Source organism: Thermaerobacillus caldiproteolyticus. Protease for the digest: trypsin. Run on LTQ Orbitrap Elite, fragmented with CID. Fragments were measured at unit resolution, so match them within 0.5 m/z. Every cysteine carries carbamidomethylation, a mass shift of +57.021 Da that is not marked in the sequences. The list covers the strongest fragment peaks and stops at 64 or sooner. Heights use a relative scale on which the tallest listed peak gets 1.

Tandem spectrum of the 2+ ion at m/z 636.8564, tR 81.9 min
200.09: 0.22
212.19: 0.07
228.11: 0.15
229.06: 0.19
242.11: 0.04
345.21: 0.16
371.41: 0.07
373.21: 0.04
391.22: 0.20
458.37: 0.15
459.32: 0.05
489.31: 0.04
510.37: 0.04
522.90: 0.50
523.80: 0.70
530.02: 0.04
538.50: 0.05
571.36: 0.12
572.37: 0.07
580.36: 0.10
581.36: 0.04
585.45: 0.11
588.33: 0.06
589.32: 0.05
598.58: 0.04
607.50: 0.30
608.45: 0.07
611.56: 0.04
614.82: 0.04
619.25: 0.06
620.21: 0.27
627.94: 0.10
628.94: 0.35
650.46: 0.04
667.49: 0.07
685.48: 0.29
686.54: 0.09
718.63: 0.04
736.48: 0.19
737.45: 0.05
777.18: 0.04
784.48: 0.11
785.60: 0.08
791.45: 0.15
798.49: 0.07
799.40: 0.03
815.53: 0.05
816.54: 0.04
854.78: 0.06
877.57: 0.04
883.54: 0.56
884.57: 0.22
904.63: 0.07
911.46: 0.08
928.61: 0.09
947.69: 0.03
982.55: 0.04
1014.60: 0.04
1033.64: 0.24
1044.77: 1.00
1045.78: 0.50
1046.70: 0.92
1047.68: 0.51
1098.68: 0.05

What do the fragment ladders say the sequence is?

Precursor neutral mass is 1271.698 Da (m/z 636.8564, charge state 2+).

y series, read from the C-terminus, starting from water plus a proton (19.018):
y? 345.21: +326.19 = tentatively Y + Y
y? 458.37: +113.16 = L/I
y? 571.36: +112.99 = L/I
y? 685.48: +114.12 = N
y? 784.48: +99.00 = V
y? 947.69: +163.21 = Y
y? 1044.77: +97.08 = P
End of the y ladder to MH+: 227.94 = a mass that would fit D + L/I, or E + V, or M + P, or N + N

In the b series, reading runs from the N-terminus and begins at a proton (1.007):
b2 229.06: +228.05 = a mass that would fit D + L/I, or E + V, or M + P, or N + N
b4 489.31: +260.25 = a mass that would fit E + M, or F + L/I, or L/I + M(+15.99), or P + Y
b5 588.33: +99.02 = V
b7 815.53: +227.20 = a mass that would fit A + R, or K/Q + V, or L/I + N
b8 928.61: +113.08 = L/I
b10 1098.68: +170.07 = a mass that would fit A + V, or G + L/I
Going from the last b ion to the whole peptide (MH+ minus water): 156.01 = R

Result: {228.05}PYVNLL{170.07}R, incomplete where a mass is shown. L stands for leucine or isoleucine, which have the same mass.

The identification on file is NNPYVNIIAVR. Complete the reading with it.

228.05: NN, 228.086 by calculation
170.07: AV, 170.106 by calculation
Calculated mass 1271.699 Da; observed 1271.698 Da.

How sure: very strong
Peak labels: 345.21 -> y3, 458.37 -> y4, 571.36 -> y5, 685.48 -> y6, 784.48 -> y7, 947.69 -> y8, 1044.77 -> y9, 522.90 -> y9^2, 229.06 -> b2, 489.31 -> b4, 588.33 -> b5, 815.53 -> b7, 928.61 -> b8, 1098.68 -> b10, 212.19 -> b2-NH3, 798.49 -> b7-NH3, 911.46 -> b8-NH3, 982.55 -> b9-NH3, 627.94 -> p-H2O^2, 459.32 -> y4 isotope, 686.54 -> y6 isotope, 799.40 -> b7-NH3 isotope, 1045.78 -> y9 isotope